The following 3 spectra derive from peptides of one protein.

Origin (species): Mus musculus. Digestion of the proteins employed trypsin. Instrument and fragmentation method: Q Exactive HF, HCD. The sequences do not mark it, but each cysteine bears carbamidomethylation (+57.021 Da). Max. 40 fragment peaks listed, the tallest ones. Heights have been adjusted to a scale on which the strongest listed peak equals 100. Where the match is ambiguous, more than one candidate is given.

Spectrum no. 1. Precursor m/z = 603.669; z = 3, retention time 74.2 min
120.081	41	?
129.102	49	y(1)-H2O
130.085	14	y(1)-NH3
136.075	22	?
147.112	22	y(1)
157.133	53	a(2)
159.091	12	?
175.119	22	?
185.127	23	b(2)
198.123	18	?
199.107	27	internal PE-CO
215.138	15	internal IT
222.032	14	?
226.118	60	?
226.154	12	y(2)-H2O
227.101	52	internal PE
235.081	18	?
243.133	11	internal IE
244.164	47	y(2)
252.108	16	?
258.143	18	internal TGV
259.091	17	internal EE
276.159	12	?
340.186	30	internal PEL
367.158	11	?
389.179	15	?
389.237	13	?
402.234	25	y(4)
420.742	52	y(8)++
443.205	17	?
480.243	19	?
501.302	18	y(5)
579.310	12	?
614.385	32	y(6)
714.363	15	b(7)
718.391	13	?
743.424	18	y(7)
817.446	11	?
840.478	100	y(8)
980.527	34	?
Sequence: AIEEITGVGVPELVSAPK [99%]

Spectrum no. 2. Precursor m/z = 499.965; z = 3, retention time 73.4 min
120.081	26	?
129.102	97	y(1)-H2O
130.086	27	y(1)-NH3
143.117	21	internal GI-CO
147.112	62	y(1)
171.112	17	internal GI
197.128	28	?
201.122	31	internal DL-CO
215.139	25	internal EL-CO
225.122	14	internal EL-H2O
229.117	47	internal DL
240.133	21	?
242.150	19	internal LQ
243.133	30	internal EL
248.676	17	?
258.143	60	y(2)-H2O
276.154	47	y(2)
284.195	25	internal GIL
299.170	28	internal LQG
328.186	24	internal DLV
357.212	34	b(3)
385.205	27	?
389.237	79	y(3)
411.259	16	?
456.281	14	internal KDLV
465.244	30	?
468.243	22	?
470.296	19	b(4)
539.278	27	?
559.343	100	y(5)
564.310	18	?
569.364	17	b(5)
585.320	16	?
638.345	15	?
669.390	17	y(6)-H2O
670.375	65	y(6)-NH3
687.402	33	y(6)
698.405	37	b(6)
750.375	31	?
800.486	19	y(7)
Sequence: LKDLVELQGILEK [99%]

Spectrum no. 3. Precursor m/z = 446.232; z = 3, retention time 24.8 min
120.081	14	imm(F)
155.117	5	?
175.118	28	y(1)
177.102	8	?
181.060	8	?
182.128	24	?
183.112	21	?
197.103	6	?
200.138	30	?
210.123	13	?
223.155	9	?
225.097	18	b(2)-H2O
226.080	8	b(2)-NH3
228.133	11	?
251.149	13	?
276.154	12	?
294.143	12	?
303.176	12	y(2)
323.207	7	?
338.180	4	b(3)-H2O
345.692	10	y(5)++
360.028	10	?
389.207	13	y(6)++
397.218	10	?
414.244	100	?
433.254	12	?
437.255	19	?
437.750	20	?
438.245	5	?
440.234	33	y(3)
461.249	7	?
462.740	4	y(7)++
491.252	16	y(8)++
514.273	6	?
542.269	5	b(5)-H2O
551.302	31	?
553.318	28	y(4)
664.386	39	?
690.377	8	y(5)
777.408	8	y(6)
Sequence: QNIGFSHLHQR [99%]

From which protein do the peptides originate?
Fanconi anemia group D2 protein homolog (Fancd2, Q80V62).

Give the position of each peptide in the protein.
LKDLVELQGILEK (813-825), QNIGFSHLHQR (995-1005), AIEEITGVGVPELVSAPK (1197-1214).

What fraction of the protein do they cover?
A total of 42 of 1450 residues (3%).